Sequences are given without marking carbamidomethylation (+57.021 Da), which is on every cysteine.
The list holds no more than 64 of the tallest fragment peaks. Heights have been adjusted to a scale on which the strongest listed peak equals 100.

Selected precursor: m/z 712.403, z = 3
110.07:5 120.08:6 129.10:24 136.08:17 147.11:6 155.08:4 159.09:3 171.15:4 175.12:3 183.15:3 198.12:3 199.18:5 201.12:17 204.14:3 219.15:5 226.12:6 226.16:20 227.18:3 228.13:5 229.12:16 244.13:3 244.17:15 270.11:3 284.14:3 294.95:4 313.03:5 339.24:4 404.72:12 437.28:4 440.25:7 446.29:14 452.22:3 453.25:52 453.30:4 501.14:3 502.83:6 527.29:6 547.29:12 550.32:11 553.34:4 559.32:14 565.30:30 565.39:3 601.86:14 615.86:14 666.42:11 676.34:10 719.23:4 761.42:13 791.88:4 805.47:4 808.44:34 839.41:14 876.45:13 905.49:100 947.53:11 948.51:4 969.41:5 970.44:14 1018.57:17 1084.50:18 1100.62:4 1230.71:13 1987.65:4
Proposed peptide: [-17.0265]-QDPKLPVDKILPPPSPWPK, probability 0.99
Calculated monoisotopic mass: 2134.1827 Da | Bonds covered: 10 of 18 | Neutral mass: 2134.187 Da
Fragment matches: 129.10 y1-H2O | 147.11 y1 | 159.09 Imm-W | 199.18 int. IL-CO | 226.16 y2-H2O | 227.18 int. IL | 244.13 int. DK | 244.17 y2 | 284.14 int. PW | 339.24 int. PKL | 404.72 y7++ | 440.25 int. PVDK | 452.22 b4 | 453.25 y8++ | 527.29 y4 | 547.29 b5-H2O | 550.32 b10-H2O++ | 559.32 b10++ | 565.30 b5 | 615.86 b11++ | 666.42 int. PVDKIL | 761.42 b7 | 808.44 y7 | 876.45 b8 | 905.49 y8 | 1018.57 y9 | 1230.71 b11

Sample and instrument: The sample was taken from Homo sapiens. Proteolysis was carried out with trypsin. Note that fragmentation was by HCD.